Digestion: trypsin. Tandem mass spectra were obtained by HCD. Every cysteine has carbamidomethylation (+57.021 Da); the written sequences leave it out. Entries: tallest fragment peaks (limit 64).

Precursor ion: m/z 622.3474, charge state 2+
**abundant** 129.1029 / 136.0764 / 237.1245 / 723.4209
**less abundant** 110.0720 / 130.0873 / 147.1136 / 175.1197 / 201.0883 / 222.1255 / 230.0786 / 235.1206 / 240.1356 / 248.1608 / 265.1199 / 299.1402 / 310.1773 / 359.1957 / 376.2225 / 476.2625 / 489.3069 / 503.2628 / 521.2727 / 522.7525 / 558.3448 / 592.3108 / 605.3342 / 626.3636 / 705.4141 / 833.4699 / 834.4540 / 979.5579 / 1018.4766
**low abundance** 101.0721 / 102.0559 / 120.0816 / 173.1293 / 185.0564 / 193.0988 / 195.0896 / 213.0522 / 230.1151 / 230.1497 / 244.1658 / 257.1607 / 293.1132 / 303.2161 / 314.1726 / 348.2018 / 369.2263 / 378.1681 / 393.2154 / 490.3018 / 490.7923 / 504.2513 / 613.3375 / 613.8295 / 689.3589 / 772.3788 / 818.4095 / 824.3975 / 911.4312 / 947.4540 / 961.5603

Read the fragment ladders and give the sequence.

Precursor at m/z 622.3474 and 2+, hence neutral mass 1242.680 Da.

Starting from water plus a proton (19.018), the y series reads from the C-terminus:
y1 147.1136: +128.0958 = K
y2 248.1608: +101.0472 = T
y3 376.2225: +128.0617 = Q
y4 489.3069: +113.0844 = L/I
y5 626.3636: +137.0567 = H
y6 723.4209: +97.0573 = P
y8 979.5579: +256.1370 = a gap (could be K + Q, or Q + Q, in either order)
Intact peptide (MH+) less the final y ion: 264.13 = a gap (could be T + Y, in either order)

b ladder as read from the N-terminus, with a proton (1.007) as the base:
b2 265.1199: +264.1126 = a gap (could be T + Y, in either order)
b3 393.2154: +128.0955 = K
b4 521.2727: +128.0573 = Q

Combined: [264.1126 Da]KQPHLQTK. These steps give only the mass of each gap. L is written for L/I.

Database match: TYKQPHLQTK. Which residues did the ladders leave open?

TY accounts for the 264.1126 gap (calc. 264.111).
Total: 1242.672 Da calculated, 1242.680 Da from the precursor.

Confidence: firm
Peak annotations:
m/z 101.0721: Imm-Q
m/z 110.0720: Imm-H
m/z 129.1029: y_1-H2O
m/z 130.0873: y_1-NH3
m/z 136.0764: Imm-Y
m/z 147.1136: y_1
m/z 230.1151: internal QT
m/z 230.1497: y_2-H2O
m/z 235.1206: internal PH
m/z 237.1245: a_2
m/z 248.1608: y_2
m/z 257.1607: internal KQ
m/z 265.1199: b_2
m/z 359.1957: y_3-NH3
m/z 376.2225: y_3
m/z 393.2154: b_3
m/z 476.2625: internal QPHL
m/z 489.3069: y_4
m/z 503.2628: b_4-H2O
m/z 504.2513: b_4-NH3
m/z 521.2727: b_4
m/z 613.3375: precursor-H2O^2
m/z 613.8295: precursor-NH3^2
m/z 626.3636: y_5
m/z 705.4141: y_6-H2O
m/z 723.4209: y_6
m/z 833.4699: y_7-H2O
m/z 834.4540: y_7-NH3
m/z 961.5603: y_8-H2O
m/z 979.5579: y_8